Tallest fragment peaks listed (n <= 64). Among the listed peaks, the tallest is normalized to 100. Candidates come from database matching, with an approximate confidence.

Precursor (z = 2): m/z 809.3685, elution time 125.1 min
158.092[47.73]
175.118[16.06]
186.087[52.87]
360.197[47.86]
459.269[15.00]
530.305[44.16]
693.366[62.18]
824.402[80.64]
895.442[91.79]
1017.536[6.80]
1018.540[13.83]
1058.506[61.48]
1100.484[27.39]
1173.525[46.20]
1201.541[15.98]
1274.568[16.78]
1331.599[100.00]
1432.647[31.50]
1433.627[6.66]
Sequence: NATGTDYAMYAVANR
Conf.: near certain
Other candidates: -
Molecular formula: C68H104N20O24S; Explained intensity: 91%; Protein match: NAD-specific glutamate dehydrogenase (gdhB, Q88L55); Protein positions: 1591-1605
Marked peaks:
158.092,a(2)
175.118,y(1)
186.087,b(2)
360.197,y(3)
459.269,y(4)
530.305,y(5)
693.366,y(6)
824.402,y(7)
895.442,y(8)
1058.506,y(9)
1173.525,y(10)
1274.568,y(11)
1331.599,y(12)
1432.647,y(13)

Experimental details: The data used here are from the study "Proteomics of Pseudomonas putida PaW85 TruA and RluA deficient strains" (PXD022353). The sample derives from Pseudomonas putida KT2440. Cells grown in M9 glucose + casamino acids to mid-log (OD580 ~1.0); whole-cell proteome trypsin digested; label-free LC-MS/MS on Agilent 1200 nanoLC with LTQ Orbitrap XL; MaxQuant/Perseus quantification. Conditions of this sample: strain: PaW85 (KT2440 isogenic); material: whole cells; genotype: truA deletion; medium: M9 glucose + casamino acids; time: mid-log phase. Enzyme: trypsin. The instrument used was LTQ Orbitrap XL.